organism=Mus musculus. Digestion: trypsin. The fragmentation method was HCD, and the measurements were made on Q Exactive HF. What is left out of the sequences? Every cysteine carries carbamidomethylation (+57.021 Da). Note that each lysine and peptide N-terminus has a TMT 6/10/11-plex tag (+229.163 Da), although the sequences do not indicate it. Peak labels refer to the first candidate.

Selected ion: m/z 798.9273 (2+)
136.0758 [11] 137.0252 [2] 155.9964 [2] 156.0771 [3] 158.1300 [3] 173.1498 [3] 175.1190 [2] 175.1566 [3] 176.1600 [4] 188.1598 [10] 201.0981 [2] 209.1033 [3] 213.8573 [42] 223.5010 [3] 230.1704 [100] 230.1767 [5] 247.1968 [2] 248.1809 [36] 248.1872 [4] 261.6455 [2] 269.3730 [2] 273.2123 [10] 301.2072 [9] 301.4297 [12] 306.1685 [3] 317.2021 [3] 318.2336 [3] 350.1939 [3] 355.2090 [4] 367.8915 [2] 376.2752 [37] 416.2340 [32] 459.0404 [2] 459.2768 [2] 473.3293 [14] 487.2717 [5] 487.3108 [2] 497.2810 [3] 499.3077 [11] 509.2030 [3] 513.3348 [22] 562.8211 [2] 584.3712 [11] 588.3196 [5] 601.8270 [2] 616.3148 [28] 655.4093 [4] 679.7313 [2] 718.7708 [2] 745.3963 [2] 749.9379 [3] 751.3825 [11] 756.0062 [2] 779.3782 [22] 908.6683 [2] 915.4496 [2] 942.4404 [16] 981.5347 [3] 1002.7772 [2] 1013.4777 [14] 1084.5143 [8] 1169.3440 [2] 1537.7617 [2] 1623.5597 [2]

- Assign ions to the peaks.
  {"imm(Y)": 136.0758, "internal AH": 209.1033, "tag ion": 230.1704, "a1": 273.2123, "b1": 301.2072, "y1": 376.2752, "b2": 416.2340, "a3": 459.2768, "b3": 487.2717, "y2": 513.3348, "y3": 584.3712, "a4": 588.3196, "b4": 616.3148, "y4": 655.4093, "a5": 751.3825, "b5": 779.3782, "b6": 942.4404, "y6": 981.5347, "b7": 1013.4777, "b8": 1084.5143}

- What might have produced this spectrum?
  - ADAEYYAAHK	confident, 99%